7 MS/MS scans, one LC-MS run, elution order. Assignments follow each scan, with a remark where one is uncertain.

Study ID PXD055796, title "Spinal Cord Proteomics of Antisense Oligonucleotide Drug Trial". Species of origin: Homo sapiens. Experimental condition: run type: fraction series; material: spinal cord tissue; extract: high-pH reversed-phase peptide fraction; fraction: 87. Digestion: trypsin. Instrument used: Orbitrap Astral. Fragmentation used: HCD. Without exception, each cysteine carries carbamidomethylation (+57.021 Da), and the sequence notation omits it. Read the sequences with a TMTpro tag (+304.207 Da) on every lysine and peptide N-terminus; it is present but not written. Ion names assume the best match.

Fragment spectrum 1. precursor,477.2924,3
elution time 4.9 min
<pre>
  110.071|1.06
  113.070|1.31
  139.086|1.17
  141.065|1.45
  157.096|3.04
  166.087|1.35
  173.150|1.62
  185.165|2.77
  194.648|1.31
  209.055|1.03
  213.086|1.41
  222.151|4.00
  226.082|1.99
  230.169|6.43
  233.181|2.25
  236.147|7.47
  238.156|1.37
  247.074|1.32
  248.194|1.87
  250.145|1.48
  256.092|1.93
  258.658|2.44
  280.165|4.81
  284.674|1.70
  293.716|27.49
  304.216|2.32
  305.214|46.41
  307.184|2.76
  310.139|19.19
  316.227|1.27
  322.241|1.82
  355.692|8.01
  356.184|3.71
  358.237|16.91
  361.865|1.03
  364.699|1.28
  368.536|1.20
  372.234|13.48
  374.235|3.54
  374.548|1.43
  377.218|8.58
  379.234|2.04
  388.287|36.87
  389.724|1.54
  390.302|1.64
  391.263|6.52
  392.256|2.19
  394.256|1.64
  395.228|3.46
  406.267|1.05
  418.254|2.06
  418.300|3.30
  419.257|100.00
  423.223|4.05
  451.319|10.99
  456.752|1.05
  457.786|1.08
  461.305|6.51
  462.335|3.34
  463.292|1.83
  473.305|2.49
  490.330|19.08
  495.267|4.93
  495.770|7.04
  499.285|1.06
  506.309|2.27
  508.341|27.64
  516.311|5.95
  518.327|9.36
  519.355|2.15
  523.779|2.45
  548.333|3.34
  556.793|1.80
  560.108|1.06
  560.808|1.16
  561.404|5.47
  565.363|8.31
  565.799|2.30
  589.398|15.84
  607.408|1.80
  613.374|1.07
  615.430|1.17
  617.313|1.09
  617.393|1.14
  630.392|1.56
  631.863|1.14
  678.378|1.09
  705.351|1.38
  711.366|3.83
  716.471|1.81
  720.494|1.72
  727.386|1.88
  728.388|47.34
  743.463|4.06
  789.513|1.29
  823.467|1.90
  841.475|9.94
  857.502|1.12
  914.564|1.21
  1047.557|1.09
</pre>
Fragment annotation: -
Best match: no confident match

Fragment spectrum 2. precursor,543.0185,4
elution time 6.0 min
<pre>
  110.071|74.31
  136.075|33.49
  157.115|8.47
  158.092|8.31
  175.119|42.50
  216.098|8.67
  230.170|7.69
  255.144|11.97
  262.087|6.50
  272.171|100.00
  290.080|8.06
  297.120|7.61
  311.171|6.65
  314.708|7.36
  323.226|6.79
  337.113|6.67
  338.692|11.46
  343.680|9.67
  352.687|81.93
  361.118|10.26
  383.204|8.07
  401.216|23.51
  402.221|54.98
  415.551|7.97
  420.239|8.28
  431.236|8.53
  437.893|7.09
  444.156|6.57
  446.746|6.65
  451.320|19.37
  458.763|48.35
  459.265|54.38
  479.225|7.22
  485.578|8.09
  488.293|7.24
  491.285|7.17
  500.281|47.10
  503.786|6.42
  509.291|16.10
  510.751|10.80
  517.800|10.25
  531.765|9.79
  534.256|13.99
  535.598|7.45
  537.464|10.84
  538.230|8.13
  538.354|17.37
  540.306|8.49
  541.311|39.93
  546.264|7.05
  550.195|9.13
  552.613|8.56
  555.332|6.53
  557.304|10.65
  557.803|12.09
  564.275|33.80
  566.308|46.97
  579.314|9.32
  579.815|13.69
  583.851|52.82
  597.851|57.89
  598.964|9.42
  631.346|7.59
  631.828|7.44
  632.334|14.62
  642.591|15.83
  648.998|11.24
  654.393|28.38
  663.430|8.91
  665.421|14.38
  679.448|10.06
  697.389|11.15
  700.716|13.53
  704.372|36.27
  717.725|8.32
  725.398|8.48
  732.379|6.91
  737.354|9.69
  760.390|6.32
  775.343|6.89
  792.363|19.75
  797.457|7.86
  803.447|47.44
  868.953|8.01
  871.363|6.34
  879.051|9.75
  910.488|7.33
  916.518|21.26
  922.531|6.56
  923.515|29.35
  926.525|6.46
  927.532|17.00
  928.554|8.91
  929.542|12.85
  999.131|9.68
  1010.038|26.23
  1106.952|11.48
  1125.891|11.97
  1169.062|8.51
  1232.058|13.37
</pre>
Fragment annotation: H immonium = 110.071; Y immonium = 136.075; y1-17 = 158.092; y1 = 175.119; int TN = 216.098; y2-17 = 255.144; y2 = 272.171; b3-18^2 = 343.680; b3^2 = 352.687; y3-18 = 383.204; y3 = 401.216; b4^2 = 402.221; b5^2 = 458.763; b5^2 13C = 459.265; b6-18^2 = 500.281; b6^2 = 509.291; y4-18 = 546.264; b7-18^2 = 557.304; b7-17^2 = 557.803; y4 = 564.275; b7^2 = 566.308; b8^2 = 631.828; b8^2 13C = 632.334; b3 = 704.372; b10-17^2 = 737.354; y6-17 = 775.343; y6 = 792.363; b5 = 916.518
Best match: FDHVITNMNNNYEPR with an M+1 precursor 99%
Share of listed intensity explained: 49%
Cleavages seen: 11 of 14
Residues whose order the peaks leave open: F1-H3

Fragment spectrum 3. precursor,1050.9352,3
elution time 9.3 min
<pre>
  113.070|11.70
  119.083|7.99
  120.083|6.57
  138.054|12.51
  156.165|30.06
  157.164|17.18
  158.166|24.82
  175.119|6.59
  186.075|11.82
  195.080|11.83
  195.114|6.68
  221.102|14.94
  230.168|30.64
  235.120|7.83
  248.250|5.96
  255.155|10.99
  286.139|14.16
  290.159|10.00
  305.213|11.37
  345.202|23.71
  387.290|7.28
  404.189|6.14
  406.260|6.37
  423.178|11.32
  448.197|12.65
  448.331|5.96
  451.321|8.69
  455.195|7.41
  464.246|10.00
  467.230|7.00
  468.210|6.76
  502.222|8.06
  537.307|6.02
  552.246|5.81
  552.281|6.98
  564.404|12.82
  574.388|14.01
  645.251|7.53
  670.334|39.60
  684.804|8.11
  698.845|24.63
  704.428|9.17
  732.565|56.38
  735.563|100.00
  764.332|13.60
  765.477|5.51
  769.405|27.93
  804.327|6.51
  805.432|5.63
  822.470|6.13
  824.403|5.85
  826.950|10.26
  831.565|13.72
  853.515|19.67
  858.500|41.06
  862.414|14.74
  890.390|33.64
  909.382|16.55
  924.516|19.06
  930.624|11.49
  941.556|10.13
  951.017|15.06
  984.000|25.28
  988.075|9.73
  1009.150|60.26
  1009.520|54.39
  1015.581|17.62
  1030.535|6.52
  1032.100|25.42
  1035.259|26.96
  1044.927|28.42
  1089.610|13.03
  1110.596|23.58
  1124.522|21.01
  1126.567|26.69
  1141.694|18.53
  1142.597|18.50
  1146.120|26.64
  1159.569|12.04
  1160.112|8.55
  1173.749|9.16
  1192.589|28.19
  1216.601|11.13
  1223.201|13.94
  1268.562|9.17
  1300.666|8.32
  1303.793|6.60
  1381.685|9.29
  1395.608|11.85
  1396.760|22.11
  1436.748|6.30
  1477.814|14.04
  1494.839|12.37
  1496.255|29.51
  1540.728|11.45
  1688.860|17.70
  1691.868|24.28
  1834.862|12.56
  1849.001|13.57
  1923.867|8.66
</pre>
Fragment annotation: cleaved tag = 305.213; b1 = 406.260; y1 = 451.321; y2 = 564.404; y5 = 831.565; b6 = 858.500; b12^2 = 924.516; y6 = 930.624; b7-18 = 941.556; parent-17^3 = 1044.927; b16^2 = 1110.596; b17^2 = 1160.112; y9 = 1173.749; y18-17^2 = 1223.201; b10 = 1300.666
Best match: TQGPVATEPDKDQ(deam)GSVVPGLLK with an M+1 precursor 65%; else TQGPVATEPDKDQGSVVPGLLK with an M+2 precursor 5%; else anything else 30%

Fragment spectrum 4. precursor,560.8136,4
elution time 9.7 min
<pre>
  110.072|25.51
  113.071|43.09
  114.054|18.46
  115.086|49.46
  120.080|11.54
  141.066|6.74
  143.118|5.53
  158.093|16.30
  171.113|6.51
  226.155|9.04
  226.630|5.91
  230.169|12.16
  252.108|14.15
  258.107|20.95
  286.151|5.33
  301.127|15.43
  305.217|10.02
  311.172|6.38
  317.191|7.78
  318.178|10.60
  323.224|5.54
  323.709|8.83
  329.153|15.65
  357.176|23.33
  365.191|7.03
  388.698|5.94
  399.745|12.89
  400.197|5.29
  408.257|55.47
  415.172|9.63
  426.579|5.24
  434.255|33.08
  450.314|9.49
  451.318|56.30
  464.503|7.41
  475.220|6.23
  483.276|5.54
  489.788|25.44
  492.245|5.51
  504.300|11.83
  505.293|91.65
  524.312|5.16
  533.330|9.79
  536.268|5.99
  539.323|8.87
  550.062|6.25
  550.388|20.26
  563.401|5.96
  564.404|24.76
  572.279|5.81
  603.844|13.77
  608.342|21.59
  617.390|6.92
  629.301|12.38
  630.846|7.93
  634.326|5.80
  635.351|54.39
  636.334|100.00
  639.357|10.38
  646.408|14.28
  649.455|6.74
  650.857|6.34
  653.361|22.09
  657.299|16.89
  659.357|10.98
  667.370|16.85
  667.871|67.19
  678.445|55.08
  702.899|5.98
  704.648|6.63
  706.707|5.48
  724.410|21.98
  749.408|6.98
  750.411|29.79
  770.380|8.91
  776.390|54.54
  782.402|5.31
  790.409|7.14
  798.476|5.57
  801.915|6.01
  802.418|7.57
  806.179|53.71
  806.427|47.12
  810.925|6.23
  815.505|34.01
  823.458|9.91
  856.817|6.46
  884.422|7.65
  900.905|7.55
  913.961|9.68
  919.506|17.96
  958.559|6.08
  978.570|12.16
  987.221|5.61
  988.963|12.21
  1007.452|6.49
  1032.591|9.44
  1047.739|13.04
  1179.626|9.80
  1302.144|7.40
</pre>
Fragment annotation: H immonium = 110.072; int IG-28 = 143.118; int IG = 171.113; int HN = 252.108; int GAE = 258.107; int YH = 301.127; cleaved tag = 305.217; int GAEV = 357.176; int HNL = 365.191; y4-17^2 = 399.745; int VYH = 400.197; y4^2 = 408.257; int YHN = 415.172; y8^3 = 426.579; b1 = 434.255; y1 = 451.318; y10^3 = 483.276; y5^2 = 489.788; b2 = 505.293; y6^2 = 539.323; y2 = 564.404; y7^2 = 603.844; a3 = 608.342; y8-17^2 = 630.846; b3 = 636.334; y8^2 = 639.357; y9-17^2 = 659.357; y9^2 = 667.871; y3 = 678.445; y10^2 = 724.410; y4-17 = 798.476; y4 = 815.505; y5 = 978.570
Best match: EAMRIGAEVYHNLK with an M+1 precursor 90%
Share of listed intensity explained: 48%
Cleavages seen: 13 of 13
Residues whose order the peaks leave open: none

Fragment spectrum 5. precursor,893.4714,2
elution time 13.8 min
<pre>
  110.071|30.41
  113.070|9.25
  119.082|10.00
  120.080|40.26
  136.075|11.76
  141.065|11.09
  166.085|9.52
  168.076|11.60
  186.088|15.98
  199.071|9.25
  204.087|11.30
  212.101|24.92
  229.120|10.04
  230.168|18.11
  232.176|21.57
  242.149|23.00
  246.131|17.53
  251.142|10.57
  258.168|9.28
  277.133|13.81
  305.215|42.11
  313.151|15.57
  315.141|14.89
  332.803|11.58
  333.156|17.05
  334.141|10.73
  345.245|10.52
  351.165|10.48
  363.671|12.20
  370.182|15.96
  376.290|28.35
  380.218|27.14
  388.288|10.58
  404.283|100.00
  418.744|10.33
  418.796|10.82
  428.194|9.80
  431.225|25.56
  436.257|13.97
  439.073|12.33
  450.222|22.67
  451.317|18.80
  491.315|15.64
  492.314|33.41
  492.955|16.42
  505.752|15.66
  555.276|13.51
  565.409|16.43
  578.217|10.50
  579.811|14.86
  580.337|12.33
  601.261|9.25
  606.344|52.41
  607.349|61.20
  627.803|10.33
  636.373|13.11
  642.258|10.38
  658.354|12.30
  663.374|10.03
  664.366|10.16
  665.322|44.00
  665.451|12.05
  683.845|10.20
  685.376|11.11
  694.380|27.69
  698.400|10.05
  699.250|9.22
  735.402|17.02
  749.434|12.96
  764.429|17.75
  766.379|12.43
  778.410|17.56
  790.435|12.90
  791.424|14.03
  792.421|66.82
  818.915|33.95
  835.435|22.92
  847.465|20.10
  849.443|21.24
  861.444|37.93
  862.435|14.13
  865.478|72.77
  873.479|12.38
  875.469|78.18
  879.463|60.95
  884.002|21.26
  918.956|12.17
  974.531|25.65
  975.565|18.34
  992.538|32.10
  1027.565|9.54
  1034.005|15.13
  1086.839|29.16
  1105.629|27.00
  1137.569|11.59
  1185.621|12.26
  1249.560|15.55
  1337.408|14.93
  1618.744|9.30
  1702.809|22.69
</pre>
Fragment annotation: F immonium = 120.080; y1 = 166.085; cleaved tag = 305.215; y3-18 = 333.156; y3-17 = 334.141; y3 = 351.165; b1 = 436.257; b3 = 665.322; b4 = 778.410; b5-18 = 861.444; b5-17 = 862.435; b5 = 879.463; b6-18 = 974.531; b6 = 992.538; b7 = 1105.629
Best match: MNDLTIIQTTQGF 99%
Share of listed intensity explained: 20%
Cleavages seen: 8 of 12
Residues whose order the peaks leave open: N2-D3, Q8-T10, Q11-G12

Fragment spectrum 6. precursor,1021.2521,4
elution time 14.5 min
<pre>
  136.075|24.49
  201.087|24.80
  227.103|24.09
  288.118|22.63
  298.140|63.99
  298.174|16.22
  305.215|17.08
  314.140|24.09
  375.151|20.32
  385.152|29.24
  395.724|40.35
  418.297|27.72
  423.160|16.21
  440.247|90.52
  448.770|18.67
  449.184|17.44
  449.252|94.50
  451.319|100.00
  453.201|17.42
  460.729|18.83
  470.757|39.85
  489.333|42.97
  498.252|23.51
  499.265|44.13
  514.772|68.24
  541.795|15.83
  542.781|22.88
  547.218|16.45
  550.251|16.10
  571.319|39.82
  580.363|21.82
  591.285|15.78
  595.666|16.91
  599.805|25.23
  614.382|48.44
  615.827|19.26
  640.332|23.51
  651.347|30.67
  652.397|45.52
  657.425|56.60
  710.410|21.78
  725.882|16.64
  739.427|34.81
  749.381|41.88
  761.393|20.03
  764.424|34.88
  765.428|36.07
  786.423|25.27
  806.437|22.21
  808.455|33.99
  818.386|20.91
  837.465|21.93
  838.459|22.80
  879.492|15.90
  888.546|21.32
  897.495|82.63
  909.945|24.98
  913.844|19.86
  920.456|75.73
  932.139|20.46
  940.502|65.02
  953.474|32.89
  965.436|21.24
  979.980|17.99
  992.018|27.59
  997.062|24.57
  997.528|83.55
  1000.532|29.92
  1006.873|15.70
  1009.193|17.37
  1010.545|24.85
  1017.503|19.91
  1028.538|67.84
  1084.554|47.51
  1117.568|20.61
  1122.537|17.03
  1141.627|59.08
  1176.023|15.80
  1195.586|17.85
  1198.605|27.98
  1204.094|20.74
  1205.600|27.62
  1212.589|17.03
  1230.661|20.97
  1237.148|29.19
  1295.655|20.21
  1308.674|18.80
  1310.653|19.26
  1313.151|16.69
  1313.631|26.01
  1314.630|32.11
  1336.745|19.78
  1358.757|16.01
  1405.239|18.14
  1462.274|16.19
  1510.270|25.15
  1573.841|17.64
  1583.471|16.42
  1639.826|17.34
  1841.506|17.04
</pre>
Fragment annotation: Y immonium = 136.075; int SAE = 288.118; cleaved tag = 305.215; int SSAE = 375.151; b1 = 418.297; y1 = 451.319; y6^2 = 470.757; b2 = 489.333; y7^2 = 499.265; y8^2 = 542.781; y10-17^2 = 591.285; y10^2 = 599.805; y2 = 614.382; b3 = 652.397; b4 = 739.427; y13-18^2 = 761.393; y4 = 786.423; b5-18 = 808.455; b6-18 = 879.492; b6 = 897.495; y6 = 940.502; y7 = 997.528; b7 = 1028.538; y8 = 1084.554; b8 = 1141.627; y10 = 1198.605; y11 = 1313.631; y11 13C = 1314.630
Best match: LAYSSAMLSSAESSLDFSQSSSLLN(deam)GGSGPGGDYK with an M+2 precursor 90%
Share of listed intensity explained: 37%
Cleavages seen: 15 of 34
Residues whose order the peaks leave open: S5-A6, S9-L24, P30-G31, G32-D33

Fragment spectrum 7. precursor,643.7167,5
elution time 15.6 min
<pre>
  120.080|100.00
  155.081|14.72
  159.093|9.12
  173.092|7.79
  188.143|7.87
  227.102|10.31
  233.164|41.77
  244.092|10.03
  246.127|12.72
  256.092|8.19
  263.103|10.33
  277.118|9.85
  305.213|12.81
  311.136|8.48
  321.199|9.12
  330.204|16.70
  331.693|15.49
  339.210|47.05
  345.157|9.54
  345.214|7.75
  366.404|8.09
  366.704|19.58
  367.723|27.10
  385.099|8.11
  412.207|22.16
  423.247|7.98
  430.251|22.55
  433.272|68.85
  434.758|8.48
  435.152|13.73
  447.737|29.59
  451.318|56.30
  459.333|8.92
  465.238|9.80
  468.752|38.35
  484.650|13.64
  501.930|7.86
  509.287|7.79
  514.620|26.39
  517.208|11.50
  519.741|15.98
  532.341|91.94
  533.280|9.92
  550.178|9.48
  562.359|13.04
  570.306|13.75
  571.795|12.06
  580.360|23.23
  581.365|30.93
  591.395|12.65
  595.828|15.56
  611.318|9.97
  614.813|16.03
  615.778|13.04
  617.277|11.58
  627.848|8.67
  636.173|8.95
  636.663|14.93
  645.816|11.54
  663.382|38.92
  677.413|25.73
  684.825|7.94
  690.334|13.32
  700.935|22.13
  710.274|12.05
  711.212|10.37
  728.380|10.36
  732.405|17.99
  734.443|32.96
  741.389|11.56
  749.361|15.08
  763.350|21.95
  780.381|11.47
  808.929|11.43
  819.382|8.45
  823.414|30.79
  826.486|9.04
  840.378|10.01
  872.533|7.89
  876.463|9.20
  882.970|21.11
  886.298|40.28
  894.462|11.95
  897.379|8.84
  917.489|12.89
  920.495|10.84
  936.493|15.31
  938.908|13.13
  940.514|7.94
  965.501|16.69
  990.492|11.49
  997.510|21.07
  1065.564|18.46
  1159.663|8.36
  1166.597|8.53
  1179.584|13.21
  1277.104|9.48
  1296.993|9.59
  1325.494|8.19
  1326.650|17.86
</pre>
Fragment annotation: F immonium = 120.080; cleaved tag = 305.213; y3-18^2 = 330.204; y3^2 = 339.210; int IAC = 345.157; y4^2 = 367.723; b1 = 433.272; int FGDD = 435.152; y5^2 = 447.737; y1 = 451.318; int CLQD = 517.208; b2 = 532.341; y2-18 = 562.359; y2 = 580.360; y2 13C = 581.365; b3 = 663.382; y3 = 677.413; y4 = 734.443; b4 = 823.414; y5-18 = 876.463; y5 = 894.462; b5 = 936.493; y6 = 965.501; b7 = 1179.584; b8 = 1326.650
Best match: QVMCLQDFFGDDDIFIACGPEK with an M+1 precursor 99%
Share of listed intensity explained: 44%
Cleavages seen: 13 of 21
Residues whose order the peaks leave open: Q6-D7, F9-I16